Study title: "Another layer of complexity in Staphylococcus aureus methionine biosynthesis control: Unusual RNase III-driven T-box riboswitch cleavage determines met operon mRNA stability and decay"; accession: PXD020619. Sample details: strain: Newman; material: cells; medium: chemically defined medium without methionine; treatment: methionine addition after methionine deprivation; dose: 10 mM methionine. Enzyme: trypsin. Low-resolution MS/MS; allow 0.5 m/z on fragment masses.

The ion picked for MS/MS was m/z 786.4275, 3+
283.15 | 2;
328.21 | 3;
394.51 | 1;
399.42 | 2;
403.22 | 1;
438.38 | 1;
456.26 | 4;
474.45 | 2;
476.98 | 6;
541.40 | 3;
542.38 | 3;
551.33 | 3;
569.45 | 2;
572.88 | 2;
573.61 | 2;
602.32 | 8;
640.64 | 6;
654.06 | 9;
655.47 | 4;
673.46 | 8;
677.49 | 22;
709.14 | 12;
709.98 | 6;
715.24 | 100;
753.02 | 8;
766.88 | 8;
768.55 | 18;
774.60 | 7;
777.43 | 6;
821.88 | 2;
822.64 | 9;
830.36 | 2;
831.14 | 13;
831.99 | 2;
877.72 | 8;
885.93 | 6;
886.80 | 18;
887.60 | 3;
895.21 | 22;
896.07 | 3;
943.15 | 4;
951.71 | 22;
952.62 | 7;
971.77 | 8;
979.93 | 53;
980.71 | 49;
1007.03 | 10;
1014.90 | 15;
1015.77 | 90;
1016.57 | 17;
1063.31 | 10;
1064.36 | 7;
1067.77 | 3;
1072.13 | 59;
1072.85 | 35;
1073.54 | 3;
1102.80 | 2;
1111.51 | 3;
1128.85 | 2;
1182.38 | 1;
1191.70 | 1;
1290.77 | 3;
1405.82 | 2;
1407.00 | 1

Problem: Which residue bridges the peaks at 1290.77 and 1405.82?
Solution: Gap 115.05: aspartate (D), residue mass 115.03.

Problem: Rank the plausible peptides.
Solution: TLLAGLQQNHTLDFQEQVR(+10)K(+8) [very strong, 99%]

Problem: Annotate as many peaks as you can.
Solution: b3 (328.21), b4 (399.42), b5 (456.26), y7^2 (476.98), a6 (541.40), b6-H2O (551.33), b6 (569.45), y16^3 (654.06), y5 (677.49), y18^3 (715.24), y12^2 (766.88), y13-H2O^2 (821.88), y13^2 (831.14), y14-H2O^2 (885.93), y14^2 (895.21), y15^2 (951.71), y16^2 (979.93), y17^2 (1015.77), y18-H2O^2 (1063.31), y18^2 (1072.13), y19^2 (1128.85), b12 (1290.77), b13 (1405.82), b13+i (1407.00)

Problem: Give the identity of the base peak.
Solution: The peak at m/z 715.24 is y18^3: the last 18 residues (LAGLQQNHTLDFQEQVRK), charge 3+.

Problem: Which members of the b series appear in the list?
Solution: b3, b4, b5, b6, b12 and b13.

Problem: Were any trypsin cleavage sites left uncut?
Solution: No.

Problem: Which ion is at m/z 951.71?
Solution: You are looking at y15^2 at m/z 951.71, which corresponds to the last 15 residues (LQQNHTLDFQEQVRK), charge 2+.